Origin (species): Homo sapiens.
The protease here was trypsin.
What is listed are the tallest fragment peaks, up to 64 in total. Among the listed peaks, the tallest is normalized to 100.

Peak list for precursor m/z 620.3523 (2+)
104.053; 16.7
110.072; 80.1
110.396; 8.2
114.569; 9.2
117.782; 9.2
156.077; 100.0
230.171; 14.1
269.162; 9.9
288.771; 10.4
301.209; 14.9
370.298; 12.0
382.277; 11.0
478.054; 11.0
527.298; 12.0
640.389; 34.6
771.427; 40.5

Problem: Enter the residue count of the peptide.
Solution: It has 9 residues.

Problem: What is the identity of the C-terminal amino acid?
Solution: That is histidine (H).

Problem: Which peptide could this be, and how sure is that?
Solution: [+229.1629]-APELMLSLH, 99%

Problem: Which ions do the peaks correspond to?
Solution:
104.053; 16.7 [immonium M]
110.072; 80.1 [immonium H]
110.396; 8.2 [?]
114.569; 9.2 [?]
117.782; 9.2 [?]
156.077; 100.0 [y1]
230.171; 14.1 [whole tag]
269.162; 9.9 [y2]
288.771; 10.4 [?]
301.209; 14.9 [b1]
370.298; 12.0 [?]
382.277; 11.0 [?]
478.054; 11.0 [?]
527.298; 12.0 [b3]
640.389; 34.6 [b4]
771.427; 40.5 [b5]